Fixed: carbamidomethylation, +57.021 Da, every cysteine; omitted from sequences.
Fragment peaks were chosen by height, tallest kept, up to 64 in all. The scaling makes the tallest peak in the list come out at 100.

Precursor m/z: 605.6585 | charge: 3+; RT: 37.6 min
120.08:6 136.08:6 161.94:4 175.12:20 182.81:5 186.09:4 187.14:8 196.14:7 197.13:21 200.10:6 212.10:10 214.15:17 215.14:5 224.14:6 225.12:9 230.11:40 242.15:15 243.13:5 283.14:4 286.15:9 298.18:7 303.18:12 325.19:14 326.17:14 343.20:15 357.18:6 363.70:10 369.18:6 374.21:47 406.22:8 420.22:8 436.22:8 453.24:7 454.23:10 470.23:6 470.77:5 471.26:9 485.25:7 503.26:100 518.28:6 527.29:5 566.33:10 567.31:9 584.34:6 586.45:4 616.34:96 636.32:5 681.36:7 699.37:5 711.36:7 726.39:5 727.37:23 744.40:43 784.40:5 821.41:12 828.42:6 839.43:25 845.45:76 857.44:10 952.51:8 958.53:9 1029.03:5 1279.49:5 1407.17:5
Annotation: {"y1": 175.12, "y2": 303.18, "y3": 374.21, "y4": 503.26, "y5": 616.34, "y6": 744.40, "y7": 845.45, "y8": 958.53, "b2": 242.15, "b3": 343.20, "b4": 471.26, "b5": 584.34, "b6": 699.37, "b8": 857.44, "y2-NH3": 286.15, "y3-NH3": 357.18, "y4-H2O": 485.25, "y6-H2O": 726.39, "y6-NH3": 727.37, "y6-H2O 2+": 363.70, "y7-NH3": 828.42, "y8-H2O 2+": 470.77, "b2-H2O": 224.14, "b2-NH3": 225.12, "b3-H2O": 325.19, "b3-NH3": 326.17, "b4-H2O": 453.24, "b4-NH3": 454.23, "b5-H2O": 566.33, "b5-NH3": 567.31, "b6-H2O": 681.36, "b8-H2O": 839.43, "b9-H2O": 952.51, "a2": 214.15, "internal LT-CO": 187.14, "internal LT-H2O": 197.13, "internal AQ": 200.10, "internal TQ-H2O": 212.10, "internal LT": 215.14, "internal TQ": 230.11, "internal IE": 243.13}
Best candidate: QLTQIDGTLTQIEAQR
P(correct): 99%
Formula: C76H131N23O28
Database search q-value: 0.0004
Observed mass: 1813.954 Da

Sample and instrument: Proteolytic enzyme: trypsin. The measurements were made on Orbitrap Fusion.